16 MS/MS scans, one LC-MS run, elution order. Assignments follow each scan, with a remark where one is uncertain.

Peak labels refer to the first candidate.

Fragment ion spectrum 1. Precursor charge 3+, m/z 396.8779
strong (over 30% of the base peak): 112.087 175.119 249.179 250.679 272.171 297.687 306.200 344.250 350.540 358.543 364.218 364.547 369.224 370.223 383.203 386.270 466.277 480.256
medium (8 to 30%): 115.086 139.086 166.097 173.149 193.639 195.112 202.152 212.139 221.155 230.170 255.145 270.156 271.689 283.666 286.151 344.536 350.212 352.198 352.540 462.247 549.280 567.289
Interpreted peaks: no ion series assigned
Peptide call: no peptide assigned

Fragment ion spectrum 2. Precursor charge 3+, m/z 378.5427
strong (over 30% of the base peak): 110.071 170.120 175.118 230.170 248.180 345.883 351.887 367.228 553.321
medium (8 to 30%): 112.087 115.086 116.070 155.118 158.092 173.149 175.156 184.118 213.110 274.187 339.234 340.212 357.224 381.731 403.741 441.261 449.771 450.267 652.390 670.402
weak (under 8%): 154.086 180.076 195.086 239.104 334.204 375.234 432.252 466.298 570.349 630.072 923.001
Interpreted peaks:
| m/z | ion |
|---|---|
| 175.118 | y1 |
| 274.187 | y2 |
| 367.228 | b1 |
| 184.118 | b1²⁺ |
| 466.298 | b2 |
| 340.212 | b4²⁺ |
| 158.092 | y1-NH3 |
| 357.224 | y3-H3PO4 |
| 570.349 | y5-H3PO4 |
| 381.731 | b5-H3PO4²⁺ |
| 339.234 | a1 |
| 345.883 | p-H3PO4³⁺ |
| 110.071 | imm. H |
| 112.087 | imm. R-NH3 |
| 230.170 | cleaved tag |
Peptide call: (+229.16)-HVGRT(+79.97)VR [85%]
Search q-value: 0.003; From protein: Transmembrane protein 184C (TMEM184C, Q9NVA4); Residues whose order the peaks leave open: G3-R4

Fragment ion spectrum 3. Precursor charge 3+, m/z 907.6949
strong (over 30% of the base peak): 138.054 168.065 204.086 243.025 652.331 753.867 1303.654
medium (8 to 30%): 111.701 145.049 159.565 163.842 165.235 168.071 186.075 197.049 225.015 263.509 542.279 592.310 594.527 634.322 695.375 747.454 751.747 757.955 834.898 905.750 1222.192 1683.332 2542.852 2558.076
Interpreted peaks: no ion series assigned
Peptide call: (+42.01)-MT(+79.97)GHHGWGYGQDDGPS(+79.97)HWHK(+229.16) [35%]; else (+42.01)-MTGHHGWGY(+79.97)GQDDGPS(+79.97)HWHK(+229.16) [15%]; else (+42.01)-MT(+79.97)GHHGWGY(+79.97)GQDDGPSHWHK(+229.16) [10%]
Too few site-determining ions to place the modification firmly.

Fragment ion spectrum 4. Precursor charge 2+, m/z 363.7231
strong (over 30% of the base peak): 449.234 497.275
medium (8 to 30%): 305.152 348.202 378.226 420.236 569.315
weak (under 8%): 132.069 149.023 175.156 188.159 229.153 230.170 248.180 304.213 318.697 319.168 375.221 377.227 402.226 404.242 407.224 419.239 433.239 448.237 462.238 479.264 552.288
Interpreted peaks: no ion series assigned
Peptide call: none found

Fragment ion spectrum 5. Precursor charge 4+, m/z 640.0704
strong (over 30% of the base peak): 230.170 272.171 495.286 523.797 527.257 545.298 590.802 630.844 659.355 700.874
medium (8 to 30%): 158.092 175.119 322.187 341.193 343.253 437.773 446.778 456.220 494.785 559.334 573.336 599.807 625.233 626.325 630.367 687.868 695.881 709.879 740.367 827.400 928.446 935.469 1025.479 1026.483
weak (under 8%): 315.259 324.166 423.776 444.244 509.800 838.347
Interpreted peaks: no ion series assigned
Peptide call: not identified

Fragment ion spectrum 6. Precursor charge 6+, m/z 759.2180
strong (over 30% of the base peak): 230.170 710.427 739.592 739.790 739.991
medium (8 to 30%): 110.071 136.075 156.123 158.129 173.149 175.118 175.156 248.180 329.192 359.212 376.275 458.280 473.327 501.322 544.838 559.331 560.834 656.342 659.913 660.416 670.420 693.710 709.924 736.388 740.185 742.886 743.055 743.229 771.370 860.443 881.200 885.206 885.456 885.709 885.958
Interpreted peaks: no ion series assigned
Peptide call: unassigned

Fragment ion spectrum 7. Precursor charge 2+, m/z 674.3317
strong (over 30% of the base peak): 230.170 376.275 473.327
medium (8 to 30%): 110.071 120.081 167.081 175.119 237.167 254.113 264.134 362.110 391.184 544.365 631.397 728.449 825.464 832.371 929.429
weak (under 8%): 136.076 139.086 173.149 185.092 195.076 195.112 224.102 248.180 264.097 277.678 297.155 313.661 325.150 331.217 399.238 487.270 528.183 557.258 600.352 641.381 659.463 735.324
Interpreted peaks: no ion series assigned
Peptide call: unknown

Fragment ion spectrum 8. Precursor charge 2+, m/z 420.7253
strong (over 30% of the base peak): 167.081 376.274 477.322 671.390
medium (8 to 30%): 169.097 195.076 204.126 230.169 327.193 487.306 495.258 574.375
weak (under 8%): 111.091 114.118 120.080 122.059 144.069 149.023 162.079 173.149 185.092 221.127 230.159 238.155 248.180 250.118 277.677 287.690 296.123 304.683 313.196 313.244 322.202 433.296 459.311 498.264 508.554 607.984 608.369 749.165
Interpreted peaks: no ion series assigned
Peptide call: no reliable match

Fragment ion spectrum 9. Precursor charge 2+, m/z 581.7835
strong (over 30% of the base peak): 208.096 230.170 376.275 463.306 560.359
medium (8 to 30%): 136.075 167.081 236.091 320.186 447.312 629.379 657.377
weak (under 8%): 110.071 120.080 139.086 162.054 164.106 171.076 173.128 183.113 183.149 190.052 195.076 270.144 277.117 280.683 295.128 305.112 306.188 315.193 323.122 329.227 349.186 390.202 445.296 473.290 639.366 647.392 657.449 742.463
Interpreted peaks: no ion series assigned
Peptide call: no peptide assigned

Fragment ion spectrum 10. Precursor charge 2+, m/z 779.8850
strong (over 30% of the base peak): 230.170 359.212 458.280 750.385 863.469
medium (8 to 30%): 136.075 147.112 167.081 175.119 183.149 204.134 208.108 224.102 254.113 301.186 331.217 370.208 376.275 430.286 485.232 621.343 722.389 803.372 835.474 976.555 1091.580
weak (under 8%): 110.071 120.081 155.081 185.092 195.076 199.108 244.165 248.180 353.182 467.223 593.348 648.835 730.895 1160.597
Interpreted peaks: no ion series assigned
Peptide call: no peptide assigned

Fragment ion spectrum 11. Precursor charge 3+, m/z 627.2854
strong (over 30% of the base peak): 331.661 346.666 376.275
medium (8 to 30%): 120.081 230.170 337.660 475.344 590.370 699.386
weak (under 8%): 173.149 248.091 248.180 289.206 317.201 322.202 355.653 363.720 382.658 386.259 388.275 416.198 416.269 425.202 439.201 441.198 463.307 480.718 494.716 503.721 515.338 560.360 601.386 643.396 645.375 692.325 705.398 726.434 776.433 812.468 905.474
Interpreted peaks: no ion series assigned
Peptide call: no reliable match

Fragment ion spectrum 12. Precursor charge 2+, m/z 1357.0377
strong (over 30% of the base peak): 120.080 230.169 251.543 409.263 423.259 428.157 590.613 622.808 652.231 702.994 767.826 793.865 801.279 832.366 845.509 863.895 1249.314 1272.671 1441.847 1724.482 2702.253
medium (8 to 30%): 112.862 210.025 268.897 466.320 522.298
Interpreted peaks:
| m/z | ion |
|---|---|
| 801.279 | b4 |
| 230.169 | cleaved tag |
Peptide call: (+229.16)-M(+15.99)S(+79.97)C(+57.02)PWGS(+79.97)YQWEPGAC(+57.02)PAAPR [30%]; else (+229.16)-M(+15.99)S(+79.97)C(+57.02)PWGSY(+79.97)QWEPGAC(+57.02)PAAPR [15%]; else (+229.16)-M(+15.99)SC(+57.02)PWGS(+79.97)Y(+79.97)QWEPGAC(+57.02)PAAPR [10%]
Too few site-determining ions to place the modification firmly.

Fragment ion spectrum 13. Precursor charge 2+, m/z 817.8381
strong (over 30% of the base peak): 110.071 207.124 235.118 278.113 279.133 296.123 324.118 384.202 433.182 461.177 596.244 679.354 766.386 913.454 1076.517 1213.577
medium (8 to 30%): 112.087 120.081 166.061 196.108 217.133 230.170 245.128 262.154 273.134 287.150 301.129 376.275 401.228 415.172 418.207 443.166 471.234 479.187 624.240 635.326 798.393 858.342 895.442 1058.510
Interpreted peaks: no ion series assigned
Peptide call: unidentified

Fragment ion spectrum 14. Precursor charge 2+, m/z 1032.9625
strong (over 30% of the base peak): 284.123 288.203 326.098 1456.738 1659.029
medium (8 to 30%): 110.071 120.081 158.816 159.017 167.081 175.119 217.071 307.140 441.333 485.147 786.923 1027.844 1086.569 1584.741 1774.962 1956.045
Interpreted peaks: no ion series assigned
Peptide call: unidentified

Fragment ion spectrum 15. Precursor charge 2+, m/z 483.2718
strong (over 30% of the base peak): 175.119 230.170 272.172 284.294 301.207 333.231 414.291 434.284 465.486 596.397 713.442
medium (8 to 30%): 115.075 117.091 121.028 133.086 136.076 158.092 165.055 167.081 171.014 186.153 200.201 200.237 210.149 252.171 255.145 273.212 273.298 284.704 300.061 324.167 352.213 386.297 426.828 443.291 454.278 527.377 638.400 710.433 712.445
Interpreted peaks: no ion series assigned
Peptide call: no reliable match

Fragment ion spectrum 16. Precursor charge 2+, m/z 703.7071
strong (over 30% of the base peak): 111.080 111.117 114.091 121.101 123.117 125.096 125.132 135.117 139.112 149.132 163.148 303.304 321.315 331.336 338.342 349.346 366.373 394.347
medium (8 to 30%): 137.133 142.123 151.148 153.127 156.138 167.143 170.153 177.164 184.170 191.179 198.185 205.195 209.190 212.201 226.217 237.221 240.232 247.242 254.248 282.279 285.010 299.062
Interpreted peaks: no ion series assigned
Peptide call: unassigned

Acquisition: Sample source (organism): Homo sapiens. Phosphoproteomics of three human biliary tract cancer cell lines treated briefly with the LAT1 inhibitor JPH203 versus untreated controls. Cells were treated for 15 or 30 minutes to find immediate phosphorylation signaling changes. Conditions of this sample: material: biliary tract cancer cells; strain: KKU-100; time: 15 min; extract: Fe(III)-IMAC phosphopeptide enrichment. Digestion was done with trypsin. Instrument | Q Exactive.